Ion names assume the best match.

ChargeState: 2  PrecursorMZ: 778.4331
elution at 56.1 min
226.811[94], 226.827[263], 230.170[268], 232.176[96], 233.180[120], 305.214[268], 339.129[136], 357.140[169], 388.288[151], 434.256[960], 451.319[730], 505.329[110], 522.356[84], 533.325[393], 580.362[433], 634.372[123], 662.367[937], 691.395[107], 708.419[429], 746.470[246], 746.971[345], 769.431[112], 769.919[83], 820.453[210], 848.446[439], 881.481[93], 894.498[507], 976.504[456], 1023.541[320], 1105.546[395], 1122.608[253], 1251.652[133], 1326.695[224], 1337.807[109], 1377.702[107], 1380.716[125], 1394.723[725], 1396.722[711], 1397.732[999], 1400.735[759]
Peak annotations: {"451.319": "y1", "580.362": "y2", "708.419": "y3", "894.498": "y4", "1023.541": "y5", "1122.608": "y6", "434.256": "b1", "533.325": "b2", "662.367": "b3", "848.446": "b4", "976.504": "b5", "1105.546": "b6", "691.395": "y3-NH3", "505.329": "a2", "634.372": "a3", "820.453": "a4", "769.431": "parent-H2O^2", "769.919": "parent-NH3^2", "305.214": "cleaved tag"}
Proposed sequence: (tmtpro)-EVEWQEK(tmtpro)
Chance of being right: 99%
Elemental formula: C58[13C]14H112N12[15N]4O21
Share of listed intensity explained: 55%
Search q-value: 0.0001
Order not shown by the fragments: none

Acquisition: Proteolytic enzyme: trypsin. The mass spectrometer used for acquisition was Orbitrap Fusion Lumos.